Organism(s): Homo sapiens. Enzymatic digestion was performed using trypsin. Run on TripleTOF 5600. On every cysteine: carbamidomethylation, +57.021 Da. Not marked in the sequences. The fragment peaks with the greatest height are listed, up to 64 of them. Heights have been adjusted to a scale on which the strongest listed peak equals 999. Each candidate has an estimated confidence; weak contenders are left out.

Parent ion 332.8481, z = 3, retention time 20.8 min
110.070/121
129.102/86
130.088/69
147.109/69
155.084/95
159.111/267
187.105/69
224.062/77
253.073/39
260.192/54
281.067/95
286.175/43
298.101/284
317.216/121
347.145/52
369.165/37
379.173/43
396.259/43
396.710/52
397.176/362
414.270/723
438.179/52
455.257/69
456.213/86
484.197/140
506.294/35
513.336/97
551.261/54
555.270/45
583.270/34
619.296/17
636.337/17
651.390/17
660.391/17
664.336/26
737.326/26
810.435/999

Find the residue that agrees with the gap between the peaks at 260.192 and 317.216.
Here the gap is 57.024, a match for glycine (G) with its residue mass of 57.021.

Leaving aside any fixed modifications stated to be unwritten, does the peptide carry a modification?
No, nothing to report.

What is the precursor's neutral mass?
Mass (neutral) 995.522 Da, computed as (m/z − 1.00728) × 3.

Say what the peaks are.
y(2) +LK (260.192), y(3) +G (317.216), y(3)^2 (159.111), y(4) +P (414.270), y(5) +V (513.336), y(7) +CH (810.435), y(8)^2 +V (455.257), b(2) +SV (187.105), b(3) +C (347.145), b(4) +H (484.197), b(5) +V (583.270), b(7) +PG (737.326), b(7)^2 (369.165), y(1)-H2O (129.102), y(1)-NH3 (130.088), y(4)-H2O (396.259), a(5) (555.270), Imm-H (110.070)

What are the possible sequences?
SVCHVPGLK
Assignment confidence: very strong

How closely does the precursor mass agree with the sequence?
By calculation the m/z is 332.8480, which means an error of +0.2 ppm.